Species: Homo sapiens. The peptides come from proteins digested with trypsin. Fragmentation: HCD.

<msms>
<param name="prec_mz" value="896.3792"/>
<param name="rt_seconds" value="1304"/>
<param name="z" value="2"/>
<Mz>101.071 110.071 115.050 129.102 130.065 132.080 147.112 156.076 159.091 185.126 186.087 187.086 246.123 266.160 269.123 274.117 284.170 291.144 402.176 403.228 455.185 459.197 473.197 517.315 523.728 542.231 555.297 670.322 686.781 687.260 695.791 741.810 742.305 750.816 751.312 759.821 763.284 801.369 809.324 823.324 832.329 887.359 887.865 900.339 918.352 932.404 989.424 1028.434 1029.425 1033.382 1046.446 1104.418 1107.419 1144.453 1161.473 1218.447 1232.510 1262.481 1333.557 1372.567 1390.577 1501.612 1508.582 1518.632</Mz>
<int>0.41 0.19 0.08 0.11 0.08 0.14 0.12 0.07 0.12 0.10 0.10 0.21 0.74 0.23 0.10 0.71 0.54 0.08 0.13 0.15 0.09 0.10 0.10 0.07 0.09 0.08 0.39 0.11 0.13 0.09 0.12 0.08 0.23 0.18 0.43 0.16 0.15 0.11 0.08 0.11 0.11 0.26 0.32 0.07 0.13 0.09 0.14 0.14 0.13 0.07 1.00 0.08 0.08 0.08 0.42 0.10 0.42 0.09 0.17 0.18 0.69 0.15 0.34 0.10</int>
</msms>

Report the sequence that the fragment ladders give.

Since the precursor at m/z 896.3792 has charge 2+, its neutral mass is 1790.744 Da.

y series | from C-terminus | start H2O + H+ (19.018):
y1 147.112: +128.094 = K
y2 284.170: +137.058 = H
y4 555.297: +271.127 = maybe D + R; order not shown
y5 670.322: +115.025 = D
y6 801.369: +131.047 = M
y7 932.404: +131.035 = M
y8 989.424: +57.020 = G
y9 1046.446: +57.022 = G
y10 1161.473: +115.027 = D
y11 1232.510: +71.037 = A
y12 1333.557: +101.047 = T
y13 1390.577: +57.020 = G
y14 1518.632: +128.055 = Q
Whole peptide (MH+) minus the last y ion: 273.12 = maybe C(+57.02) + L/I, or S + W; order not shown

b series, read from the N-terminus, starting from a proton (1.007):
b2 274.117: +273.110 = maybe C(+57.02) + L/I, or S + W; order not shown
b3 402.176: +128.059 = Q
b4 459.197: +57.021 = G
b? 1508.582: +1049.385 = an unassigned stretch
Last b -> MH+ - H2O (whole peptide): 265.16 = maybe H + K; order not shown

Together the steps give {273.110}QGTADGGMMD{271.127}HK, with each open stretch written as its mass.

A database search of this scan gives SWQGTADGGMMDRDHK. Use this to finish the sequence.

SW accounts for the 273.110 gap (calc. 273.111).
RD accounts for the 271.127 gap (calc. 271.128).
Calculated mass 1790.746 Da; observed 1790.744 Da.

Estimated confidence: 99%
What each peak is: y1 147.112, y2 284.170, y4 555.297, y5 670.322, y6 801.369, y7 932.404, y8 989.424, y9 1046.446, y9^2 523.728, y10 1161.473, y11 1232.510, y12 1333.557, y13 1390.577, y13^2 695.791, y14 1518.632, y14^2 759.821, b2 274.117, b3 402.176, b4 459.197, b14 1508.582, b15^2 823.324, y1-18 129.102, y2-18 266.160, y9-18 1028.434, y9-17 1029.425, y10-17 1144.453, y13-18 1372.567, y13-18^2 686.781, y14-17 1501.612, y14-18^2 750.816, y14-17^2 751.312, b5-18 542.231, b11-18 1104.418, a2 246.123, parent-17^2 887.865, int(GG) 115.050, int(QG) 186.087, Q immonium 101.071, H immonium 110.071, W immonium 159.091